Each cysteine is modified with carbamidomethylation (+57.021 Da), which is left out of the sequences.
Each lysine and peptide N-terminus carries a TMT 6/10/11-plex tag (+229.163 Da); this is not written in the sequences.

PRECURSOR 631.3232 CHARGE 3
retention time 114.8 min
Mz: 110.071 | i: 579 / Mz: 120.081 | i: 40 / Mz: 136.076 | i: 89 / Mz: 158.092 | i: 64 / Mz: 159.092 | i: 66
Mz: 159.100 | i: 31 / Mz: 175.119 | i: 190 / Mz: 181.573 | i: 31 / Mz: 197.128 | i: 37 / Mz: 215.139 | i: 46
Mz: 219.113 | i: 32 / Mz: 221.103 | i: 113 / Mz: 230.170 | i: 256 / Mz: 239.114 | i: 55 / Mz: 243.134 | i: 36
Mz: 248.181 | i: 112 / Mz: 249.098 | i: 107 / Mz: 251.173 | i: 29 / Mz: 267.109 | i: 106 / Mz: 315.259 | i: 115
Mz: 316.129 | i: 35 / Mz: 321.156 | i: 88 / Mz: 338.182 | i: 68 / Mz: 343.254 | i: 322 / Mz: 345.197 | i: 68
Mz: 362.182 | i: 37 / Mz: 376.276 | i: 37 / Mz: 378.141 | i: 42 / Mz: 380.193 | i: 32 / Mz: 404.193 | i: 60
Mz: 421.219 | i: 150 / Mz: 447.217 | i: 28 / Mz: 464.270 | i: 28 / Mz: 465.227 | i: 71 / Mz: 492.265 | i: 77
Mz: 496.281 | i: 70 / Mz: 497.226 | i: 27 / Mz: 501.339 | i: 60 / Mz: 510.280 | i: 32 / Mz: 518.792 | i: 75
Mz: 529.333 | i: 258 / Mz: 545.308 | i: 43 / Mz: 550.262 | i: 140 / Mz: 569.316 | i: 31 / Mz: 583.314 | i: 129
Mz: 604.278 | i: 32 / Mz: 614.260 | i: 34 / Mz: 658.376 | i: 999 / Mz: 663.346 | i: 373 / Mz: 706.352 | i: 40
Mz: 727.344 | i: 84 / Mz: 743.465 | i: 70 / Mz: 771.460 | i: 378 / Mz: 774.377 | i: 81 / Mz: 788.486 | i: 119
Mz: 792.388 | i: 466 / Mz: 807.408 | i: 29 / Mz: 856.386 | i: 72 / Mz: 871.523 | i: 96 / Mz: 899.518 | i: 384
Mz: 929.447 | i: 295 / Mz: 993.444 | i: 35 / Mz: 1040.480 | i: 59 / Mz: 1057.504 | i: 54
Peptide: LWELQHEIEM(+15.99)YR
Probability: 99%
Bond coverage: 10 of 11
Fragment matches: immonium H 110.071 | immonium Y 136.076 | y1-NH3 158.092 | immonium W 159.092 | y1 175.119 | int. EL-CO 215.139 | whole tag 230.170 | int. HE-CO 239.114 | int. EL 243.134 | int. HE-H2O 249.098 | int. HE 267.109 | a1 315.259 | int. WE 316.129 | y2-NH3 321.156 | y2 338.182 | b1 343.254 | int. HEI-H2O 362.182 | int. HEI 380.193 | y3-CH4SO 421.219 | y7-CH4SO++ 465.227 | y7++ 497.226 | a2 501.339 | b6-NH3++ 510.280 | b6++ 518.792 | b2 529.333 | y4-CH4SO 550.262 | b7++ 583.314 | y4 614.260 | b3 658.376 | y5-CH4SO 663.346 | y5 727.344 | a4 743.465 | b4 771.460 | y6-CH4SO 792.388 | y6 856.386 | a5 871.523 | b5 899.518 | y7-CH4SO 929.447 | y7 993.444 | y8-CH4SO 1057.504

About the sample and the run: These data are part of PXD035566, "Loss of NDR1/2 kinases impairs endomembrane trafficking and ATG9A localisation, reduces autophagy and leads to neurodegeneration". Derived from Mus musculus. Hippocampus lysis, trypsin digestion, TMT 10-plex labelling, pooling, C18 cleanup, sequential TiO2/Fe-NTA phosphoenrichment (flow-through for total proteome), high-pH reversed-phase fractionation; DDA on Orbitrap Eclipse with HCD MS2 or SPS MS3. Sample details: strain: C57BL/6J background; material: hippocampus; time: postnatal day 20; extract: total proteome (phospho-enrichment flow-through), high-pH reversed-phase fraction; tmt mix: 5 control and 5 Ndr1/2 double knockout hippocampi; fraction: high-pH fraction 4. The protease here was trypsin. The fragmentation method was HCD, and the measurements were made on Orbitrap Eclipse.